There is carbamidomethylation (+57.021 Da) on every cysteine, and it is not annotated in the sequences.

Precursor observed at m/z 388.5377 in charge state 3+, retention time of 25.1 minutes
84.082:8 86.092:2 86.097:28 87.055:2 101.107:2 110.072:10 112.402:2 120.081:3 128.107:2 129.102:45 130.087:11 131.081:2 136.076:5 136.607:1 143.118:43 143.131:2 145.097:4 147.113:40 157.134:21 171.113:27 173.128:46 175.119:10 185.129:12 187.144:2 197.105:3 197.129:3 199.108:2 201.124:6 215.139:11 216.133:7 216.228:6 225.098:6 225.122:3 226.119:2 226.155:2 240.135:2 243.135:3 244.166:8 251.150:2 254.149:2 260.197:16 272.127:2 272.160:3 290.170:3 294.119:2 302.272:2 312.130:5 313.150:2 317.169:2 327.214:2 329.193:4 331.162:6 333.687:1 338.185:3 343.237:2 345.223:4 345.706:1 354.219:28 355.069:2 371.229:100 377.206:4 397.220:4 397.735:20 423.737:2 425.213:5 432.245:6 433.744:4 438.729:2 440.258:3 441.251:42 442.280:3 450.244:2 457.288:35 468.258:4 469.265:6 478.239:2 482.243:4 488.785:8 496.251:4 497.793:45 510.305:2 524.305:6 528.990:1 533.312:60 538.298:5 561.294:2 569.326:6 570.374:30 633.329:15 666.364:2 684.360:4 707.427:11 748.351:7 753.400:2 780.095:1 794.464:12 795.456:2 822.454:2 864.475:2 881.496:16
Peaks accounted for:
y_1: 147.113
y_2: 260.197
y_5: 633.329
y_5(2+): 317.169
y_6: 748.351
y_7(2+): 438.729
y_8(2+): 482.243
b_2: 201.124
y_1-H2O: 129.102
y_1-NH3: 130.087
y_3-CH4SO: 343.237
y_5-CH4SO: 569.326
y_6-CH4SO: 684.360
y_8-CH4SO(2+): 450.244
a_2: 173.128
Imm-K-NH3: 84.082
Imm-L/I: 86.097
Imm-K: 101.107
Peptide: SLSKDPEM(ox)LK [0.99]
Modified residues: oxidation on M8; Theoretical neutral mass: 1162.5904 Da; Bonds covered: 6 of 9; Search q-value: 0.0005; Protein: NAD(P)-binding domain-containing protein (Esi_0120_0054, D7FIH3); Protein positions: 890-899; Taxon: Ectocarpus siliculosus; Observed mass: 1162.591 Da; Order not shown by the fragments: S1-L2, P6-M8
Probably mixed in: VALSSHLGRPK (3+), giving b_2 171.113, y_2 244.166, b_4 371.229, y_4 457.288, y_5 570.374, y_6 707.427, y_7 794.464, y_8 881.496

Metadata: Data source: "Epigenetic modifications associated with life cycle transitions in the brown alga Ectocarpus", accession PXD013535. In terms of species, the sample is from Ectocarpus siliculosus. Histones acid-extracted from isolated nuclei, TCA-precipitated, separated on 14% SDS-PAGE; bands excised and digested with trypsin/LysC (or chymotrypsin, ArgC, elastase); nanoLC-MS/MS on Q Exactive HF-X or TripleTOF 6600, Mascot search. Proteolysis was carried out with trypsin. Spectra were recorded on Q Exactive HF-X using HCD fragmentation.